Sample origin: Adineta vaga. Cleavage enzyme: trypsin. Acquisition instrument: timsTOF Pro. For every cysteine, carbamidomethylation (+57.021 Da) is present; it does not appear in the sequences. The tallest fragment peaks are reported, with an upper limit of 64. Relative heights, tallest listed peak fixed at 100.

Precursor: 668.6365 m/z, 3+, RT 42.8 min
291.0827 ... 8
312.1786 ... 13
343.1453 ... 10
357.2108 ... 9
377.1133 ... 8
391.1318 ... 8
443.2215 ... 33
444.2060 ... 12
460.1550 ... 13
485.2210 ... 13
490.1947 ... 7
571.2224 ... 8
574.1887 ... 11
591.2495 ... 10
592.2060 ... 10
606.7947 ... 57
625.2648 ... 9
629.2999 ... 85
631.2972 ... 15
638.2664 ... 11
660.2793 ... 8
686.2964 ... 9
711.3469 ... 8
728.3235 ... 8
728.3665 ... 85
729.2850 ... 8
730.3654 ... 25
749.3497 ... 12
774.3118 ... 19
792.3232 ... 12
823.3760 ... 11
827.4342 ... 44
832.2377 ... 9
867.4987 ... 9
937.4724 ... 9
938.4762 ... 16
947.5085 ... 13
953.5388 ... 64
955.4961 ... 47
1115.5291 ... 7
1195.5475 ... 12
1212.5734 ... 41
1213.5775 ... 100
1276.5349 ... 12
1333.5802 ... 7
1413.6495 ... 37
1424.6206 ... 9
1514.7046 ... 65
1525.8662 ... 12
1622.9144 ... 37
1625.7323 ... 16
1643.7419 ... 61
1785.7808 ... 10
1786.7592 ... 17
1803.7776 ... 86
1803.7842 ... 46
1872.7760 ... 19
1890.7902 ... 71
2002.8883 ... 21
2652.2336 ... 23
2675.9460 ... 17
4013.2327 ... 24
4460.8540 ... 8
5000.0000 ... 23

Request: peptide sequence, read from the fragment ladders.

Precursor neutral mass is 2002.888 Da (m/z 668.6365, charge state 3+).

Beginning at water plus a proton (19.018), read the y ions from the C-terminus:
y2 312.1786: +293.1608 = a gap that could be H + R
y3 443.2215: +131.0429 = M
y4 629.2999: +186.0784 = W
y5 728.3665: +99.0666 = V
y6 827.4342: +99.0677 = V
y7 955.4961: +128.0619 = Q
y8 1115.5291: +160.0330 = C(+57.02)
y9 1212.5734: +97.0443 = P
y11 1413.6495: +201.0761 = a gap that could be N + S
y12 1514.7046: +101.0551 = T
y13 1643.7419: +129.0373 = E
y14 1803.7776: +160.0357 = C(+57.02)
y15 1890.7902: +87.0126 = S
Gap between the last y ion and the whole peptide (MH+): 113.10 = L/I

The b ions, taken from the N-terminus, build up from a proton (1.007):
b 490.1947: +489.1874 = residues left unassigned
b 591.2495: +101.0548 = T
b 792.3232: +201.0737 = a gap that could be N + S
b 1276.5349: +484.2117 = residues left unassigned

Putting the steps together: LSCET{201.0737}PCQVVWM{293.1608}. This is not a full sequence. Leu and Ile weigh the same, so both are written L.

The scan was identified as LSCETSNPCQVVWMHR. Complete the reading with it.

SN weighs 201.075, for the gap of 201.0737.
HR weighs 293.160, for the gap of 293.1608.
Calculated mass 2002.881 Da; observed 2002.888 Da.

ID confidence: high
Fragment annotation:
312.1786: y2
343.1453: b3-H2O
377.1133: int. SCE
391.1318: int. CET
443.2215: y3
485.2210: int. PCQV
490.1947: b4
591.2495: b5
606.7947: y9++
629.2999: y4
711.3469: y5-NH3
728.3665: y5
749.3497: y12-NH3++
774.3118: b7-H2O
792.3232: b7
827.4342: y6
938.4762: y7-NH3
955.4961: y7
1115.5291: y8
1195.5475: y9-NH3
1212.5734: y9
1276.5349: b11
1413.6495: y11
1514.7046: y12
1625.7323: y13-H2O
1643.7419: y13
1785.7808: y14-H2O
1786.7592: y14-NH3
1803.7776: y14
1872.7760: y15-H2O
1890.7902: y15